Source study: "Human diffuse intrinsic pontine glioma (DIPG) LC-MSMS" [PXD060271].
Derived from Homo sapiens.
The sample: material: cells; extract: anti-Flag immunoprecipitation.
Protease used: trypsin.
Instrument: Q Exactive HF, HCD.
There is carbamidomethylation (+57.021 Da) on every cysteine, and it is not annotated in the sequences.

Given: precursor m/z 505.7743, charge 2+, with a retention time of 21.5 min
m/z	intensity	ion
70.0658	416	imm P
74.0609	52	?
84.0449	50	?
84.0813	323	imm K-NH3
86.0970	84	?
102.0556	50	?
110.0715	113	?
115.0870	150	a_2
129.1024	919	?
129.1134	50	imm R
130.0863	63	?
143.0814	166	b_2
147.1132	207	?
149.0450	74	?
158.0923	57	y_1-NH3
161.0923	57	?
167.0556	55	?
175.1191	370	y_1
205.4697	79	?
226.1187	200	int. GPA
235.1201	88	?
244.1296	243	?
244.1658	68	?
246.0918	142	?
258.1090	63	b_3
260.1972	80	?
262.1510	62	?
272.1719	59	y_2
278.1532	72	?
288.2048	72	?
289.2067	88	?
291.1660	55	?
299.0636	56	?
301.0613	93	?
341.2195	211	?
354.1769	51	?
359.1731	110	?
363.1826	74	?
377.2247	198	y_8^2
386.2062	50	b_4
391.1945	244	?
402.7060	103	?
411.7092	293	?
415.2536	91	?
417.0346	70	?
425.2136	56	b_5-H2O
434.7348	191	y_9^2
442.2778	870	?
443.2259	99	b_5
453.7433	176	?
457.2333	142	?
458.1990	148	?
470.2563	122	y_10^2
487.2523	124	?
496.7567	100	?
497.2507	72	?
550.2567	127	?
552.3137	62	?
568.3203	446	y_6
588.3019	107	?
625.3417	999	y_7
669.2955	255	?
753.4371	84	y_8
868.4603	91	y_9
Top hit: AADKGPAAGPR, 99%
Calculated mass: 1009.5305 Da | Mass error: +3.5 ppm | Intensity explained: 40% | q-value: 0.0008 | Source protein: ATP-dependent RNA helicase DDX54 (DDX54, Q8TDD1) | Taxon: Homo sapiens | Precursor neutral mass: 1009.534 Da